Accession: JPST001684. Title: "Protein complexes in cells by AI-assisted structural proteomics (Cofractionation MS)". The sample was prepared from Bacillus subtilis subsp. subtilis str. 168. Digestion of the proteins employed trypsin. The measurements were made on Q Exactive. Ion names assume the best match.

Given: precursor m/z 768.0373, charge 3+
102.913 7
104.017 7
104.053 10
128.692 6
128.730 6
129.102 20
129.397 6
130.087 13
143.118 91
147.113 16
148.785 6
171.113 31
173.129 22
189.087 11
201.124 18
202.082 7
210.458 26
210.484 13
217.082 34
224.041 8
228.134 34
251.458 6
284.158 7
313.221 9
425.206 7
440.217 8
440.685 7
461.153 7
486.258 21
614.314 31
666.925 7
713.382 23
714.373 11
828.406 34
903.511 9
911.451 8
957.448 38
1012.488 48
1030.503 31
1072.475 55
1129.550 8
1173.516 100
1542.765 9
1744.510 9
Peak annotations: y1 +K at 147.113 | y4 +N[-17.0265]EL at 486.258 | y5 +Q at 614.314 | y8 +EDV at 957.448 | y9 +D at 1072.475 | y10 +T at 1173.516 | b2 +GL at 171.113 | b3 +G at 228.134 | b7 at 713.382 | b8 +D at 828.406 | b10 +TT at 1030.503 | y1-H2O at 129.102 | y1-NH3 at 130.087 | b9-H2O at 911.451 | b10-H2O at 1012.488 | a2 at 143.118 | TV-CO internal at 173.129 | DT-CO internal at 189.087 | TV internal at 201.124 | DT internal at 217.082 | TDED internal at 461.153
Plausible peptides:
1) GLGIEKDDTTVTDEDVQN[-17.0265]ELK | fair